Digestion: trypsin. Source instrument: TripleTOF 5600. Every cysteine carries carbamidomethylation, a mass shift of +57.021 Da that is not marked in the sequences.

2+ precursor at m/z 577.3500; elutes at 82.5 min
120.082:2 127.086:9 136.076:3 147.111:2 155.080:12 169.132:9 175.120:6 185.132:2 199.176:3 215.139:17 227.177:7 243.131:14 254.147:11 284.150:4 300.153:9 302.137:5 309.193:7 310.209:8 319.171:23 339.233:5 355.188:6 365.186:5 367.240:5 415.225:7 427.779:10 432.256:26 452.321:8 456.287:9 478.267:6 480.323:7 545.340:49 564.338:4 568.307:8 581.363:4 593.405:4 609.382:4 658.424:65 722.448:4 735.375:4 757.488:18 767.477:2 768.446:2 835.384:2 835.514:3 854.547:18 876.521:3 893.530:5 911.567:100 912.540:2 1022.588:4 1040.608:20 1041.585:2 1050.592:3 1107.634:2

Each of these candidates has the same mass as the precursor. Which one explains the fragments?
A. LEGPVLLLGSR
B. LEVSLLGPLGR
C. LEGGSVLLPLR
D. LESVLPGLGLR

A.

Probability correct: 99%
Explained peaks: 127.086 = internal GP-CO, 155.080 = internal GP, 175.120 = y1, 215.139 = a2, 227.177 = internal LL, 243.131 = b2, 254.147 = internal GPV, 300.153 = b3, 319.171 = y3, 415.225 = y4-NH3, 427.779 = y8²⁺, 432.256 = y4, 456.287 = y9²⁺, 478.267 = b5-H2O, 545.340 = y5, 593.405 = internal PVLLLG, 658.424 = y6, 722.448 = b7, 757.488 = y7, 835.514 = b8, 854.547 = y8, 911.567 = y9, 1022.588 = y10-H2O, 1040.608 = y10